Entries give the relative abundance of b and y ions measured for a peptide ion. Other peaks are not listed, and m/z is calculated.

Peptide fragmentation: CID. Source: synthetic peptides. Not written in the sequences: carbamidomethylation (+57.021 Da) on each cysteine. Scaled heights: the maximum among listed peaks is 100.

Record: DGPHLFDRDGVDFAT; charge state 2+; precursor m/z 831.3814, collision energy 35
270.108, 1 b3
338.171, 1 y3
391.677, 1 b7^2
407.167, 3 b4
453.198, 1 y4
469.728, 1 b8^2
498.225, 1 y9^2
520.251, 9 b5
527.241, 1 b9^2
552.266, 1 y5
555.752, 2 b10^2
571.759, 1 y10^2
605.286, 21 b11^2
609.288, 1 y6
628.301, 1 y11^2
662.799, 49 b12^2
667.320, 5 b6
696.831, 11 y12^2
724.315, 1 y7
736.334, 48 b13^2
745.357, 4 y13^2
771.852, 100 b14^2
773.868, 77 y14^2
782.347, 8 b7
880.416, 10 y8
938.448, 4 b8
995.443, 7 y9
1053.475, 8 b9
1110.496, 1 b10
1142.511, 22 y10
1209.565, 8 b11
1255.595, 9 y11
1324.592, 5 b12
1392.654, 2 y12
1471.660, 1 b13
1489.707, 1 y13
1542.697, 1 b14

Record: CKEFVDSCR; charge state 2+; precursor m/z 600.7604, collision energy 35
175.119, 4 y1
269.108, 1 y4^2
283.126, 1 b4^2
289.133, 23 b2
335.150, 4 y2
390.173, 2 b6^2
392.176, 1 y6^2
418.175, 34 b3
422.182, 62 y3
456.698, 4 y7^2
520.745, 13 y8^2
537.209, 63 y4
565.244, 21 b4
636.277, 38 y5
664.312, 18 b5
779.339, 33 b6
783.345, 88 y6
866.371, 2 b7
912.388, 100 y7
1026.402, 4 b8
1040.483, 1 y8

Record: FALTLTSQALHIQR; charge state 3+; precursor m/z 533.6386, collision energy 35
175.119, 1 y1
219.113, 15 b2
277.164, 1 y4^2
303.178, 1 y2
332.197, 6 b3
369.224, 2 y6^2
416.262, 4 y3
433.245, 8 b4
433.254, 8 y7^2
476.770, 11 y8^2
546.329, 3 b5
553.320, 1 y4
583.836, 27 y10^2
592.327, 1 b11^2
634.359, 48 y11^2
647.376, 1 b6
648.869, 1 b12^2
666.405, 1 y5
690.902, 100 y12^2
726.420, 11 y13^2
734.408, 1 b7
737.442, 1 y6
862.467, 1 b8
865.500, 1 y7
933.504, 1 b9
952.532, 1 y8
1046.588, 1 b10
1183.647, 1 b11

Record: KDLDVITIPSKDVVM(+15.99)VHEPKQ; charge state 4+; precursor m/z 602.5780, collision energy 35
179.110, 1 b3^2
213.447, 1 y5^3
244.129, 1 b2
246.470, 1 y6^3
251.137, 1 y4^2
275.171, 1 y2
286.158, 1 b5^2
295.481, 1 y7^3
319.666, 2 y5^2
328.504, 1 y8^3
342.700, 1 b6^2
357.213, 2 b3
361.527, 1 y9^3
369.201, 1 y6^2
372.224, 9 y3
393.224, 3 b7^2
404.240, 1 b11^3
471.578, 1 y12^3
472.240, 3 b4
492.253, 3 y8^2
498.292, 2 b9^2
501.267, 2 y4
508.628, 1 b14^3
541.624, 5 y14^3
541.787, 5 y9^2
541.808, 5 b10^2
557.639, 1 b15^3
571.309, 6 b5
575.306, 3 y15^3
590.662, 6 b16^3
599.300, 1 y10^2
605.856, 1 b11^2
636.348, 4 b17^3
638.326, 4 y5
663.348, 6 y11^2
663.369, 6 b12^2
679.363, 1 b18^3
684.366, 8 y18^3
684.393, 8 b6
706.864, 6 y12^2
711.714, 2 b19^3
712.903, 2 b13^2
737.394, 4 y6
754.412, 32 b20^3
755.390, 100 y13^2
760.403, 25 y20^3
762.438, 2 b14^2
785.440, 12 b7
835.955, 1 b15^2
862.456, 13 y15^2
884.429, 1 y7
885.490, 2 b16^2
898.524, 12 b8
918.998, 6 y16^2
954.019, 1 b17^2
968.532, 1 y17^2
983.498, 1 y8
995.577, 1 b9
1018.540, 5 b18^2
1026.046, 1 y18^2
1067.067, 3 b19^2
1082.566, 1 y9
1082.588, 1 y19^2
1082.609, 1 b10
1131.114, 1 b20^2
1197.593, 1 y10
1210.704, 1 b11
1325.688, 1 y11
1325.731, 1 b12
1412.720, 1 y12
1424.800, 1 b13
1509.773, 1 y13
1523.868, 1 b14
1723.905, 1 y15

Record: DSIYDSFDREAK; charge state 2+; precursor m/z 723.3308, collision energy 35
203.066, 1 b2
218.150, 6 y2
316.150, 6 b3
347.193, 2 y3
383.198, 1 y6^2
426.714, 8 y7^2
479.214, 4 b4
484.228, 3 y8^2
503.294, 37 y4
550.238, 1 b9^2
565.759, 33 y9^2
594.241, 6 b5
614.759, 1 b10^2
618.321, 8 y5
622.301, 19 y10^2
650.278, 2 b11^2
665.817, 100 y11^2
681.273, 4 b6
765.389, 10 y6
828.341, 2 b7
852.421, 60 y7
943.368, 7 b8
967.448, 37 y8
1099.469, 6 b9
1130.511, 31 y9
1228.512, 35 b10
1243.595, 1 y10
1299.549, 20 b11
1330.627, 1 y11

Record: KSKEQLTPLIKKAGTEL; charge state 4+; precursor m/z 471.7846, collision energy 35
132.102, 1 y1
201.115, 1 b5^3
216.134, 1 b2
237.140, 1 b4^2
238.810, 1 b6^3
261.145, 1 y2
272.492, 1 b7^3
301.169, 1 b5^2
324.874, 1 y9^3
342.538, 1 b9^3
344.229, 2 b3
357.225, 1 y10^3
357.711, 1 b6^2
362.192, 1 y3
373.724, 6 y7^2
380.233, 1 b10^3
390.908, 6 y11^3
408.235, 4 b7^2
419.214, 6 y4
430.266, 23 y8^2
465.629, 4 b12^3
471.289, 1 y13^3
473.272, 1 b4
489.308, 1 b13^3
490.251, 3 y5
513.303, 9 b9^2
535.334, 9 y10^2
541.998, 3 b15^3
557.001, 4 y15^3
569.845, 3 b10^2
585.012, 14 b16^3
585.858, 100 y11^2
586.012, 100 y16^3
618.346, 7 y6
642.400, 6 y12^2
706.430, 1 y13^2
714.414, 1 b6
746.441, 7 y7
761.969, 1 b14^2
770.951, 6 y14^2
812.493, 1 b15^2
815.462, 2 b7
859.525, 2 y8
878.514, 1 y16^2
912.515, 1 b8
1069.662, 1 y10

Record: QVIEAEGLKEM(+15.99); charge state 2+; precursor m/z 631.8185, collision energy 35
228.134, 11 b2
295.096, 13 y2
297.152, 1 y5^2
341.218, 11 b3
361.673, 1 y6^2
397.192, 1 y7^2
423.191, 89 y3
461.713, 5 y8^2
470.261, 8 b4
484.774, 1 b9^2
518.255, 15 y9^2
536.275, 19 y4
541.298, 11 b5
549.295, 3 b10^2
593.296, 100 y5
670.341, 17 b6
722.339, 51 y6
727.362, 6 b7
793.376, 53 y7
840.446, 32 b8
922.419, 40 y8
968.541, 10 b9
1035.503, 50 y9
1097.584, 12 b10
1134.571, 1 y10

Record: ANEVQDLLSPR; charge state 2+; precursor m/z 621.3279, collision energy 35
175.119, 1 y1
186.087, 3 b2
272.172, 25 y2
293.190, 1 y5^2
315.130, 10 b3
350.703, 1 y6^2
359.204, 100 y3
414.198, 11 b4
464.267, 1 y8^2
472.288, 20 y4
528.788, 2 y9^2
542.257, 5 b5
585.372, 10 y5
585.809, 10 y10^2
657.284, 4 b6
700.399, 17 y6
770.368, 9 b7
828.457, 39 y7
883.452, 51 b8
927.526, 14 y8
970.484, 18 b9
1056.568, 6 y9
1067.537, 1 b10

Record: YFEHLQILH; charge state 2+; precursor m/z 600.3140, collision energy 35
269.161, 17 y2
311.139, 16 b2
312.197, 2 y5^2
380.727, 16 y6^2
382.245, 16 y3
409.695, 1 b6^2
440.182, 8 b3
445.248, 28 y7^2
466.237, 1 b7^2
510.303, 21 y4
518.782, 30 y8^2
522.779, 2 b8^2
577.241, 28 b4
623.388, 34 y5
690.325, 27 b5
760.446, 45 y6
818.383, 21 b6
889.489, 41 y7
931.467, 39 b7
1036.557, 1 y8
1044.551, 100 b8

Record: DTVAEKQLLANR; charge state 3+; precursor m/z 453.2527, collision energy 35
145.085, 1 y2^2
175.119, 1 y1
217.082, 13 b2
237.145, 7 y4^2
289.162, 7 y2
293.687, 6 y5^2
316.150, 6 b3
322.666, 1 b6^2
357.716, 2 y6^2
360.199, 60 y3
386.695, 6 b7^2
387.187, 8 b4
421.764, 4 y7^2
443.237, 30 b8^2
473.283, 35 y4
486.285, 19 y8^2
499.779, 51 b9^2
516.230, 4 b5
521.804, 100 y9^2
535.298, 6 b10^2
571.338, 88 y10^2
586.367, 10 y5
592.320, 1 b11^2
644.325, 2 b6
714.426, 1 y6
772.384, 8 b7
842.521, 1 y7
885.468, 7 b8
998.552, 1 b9
1069.589, 1 b10

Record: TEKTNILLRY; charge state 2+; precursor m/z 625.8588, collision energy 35
182.081, 3 y1
231.098, 4 b2
338.182, 17 y2
339.221, 1 y5^2
344.187, 1 b6^2
359.193, 6 b3
396.242, 1 y6^2
446.766, 1 y7^2
451.266, 15 y3
457.271, 3 b8^2
460.240, 10 b4
510.814, 100 y8^2
535.322, 98 b9^2
564.350, 31 y4
574.283, 3 b5
575.335, 7 y9^2
677.434, 11 y5
687.367, 11 b6
791.477, 31 y6
800.451, 8 b7
892.525, 59 y7
913.535, 8 b8
1020.620, 15 y8
1069.636, 4 b9
1149.663, 1 y9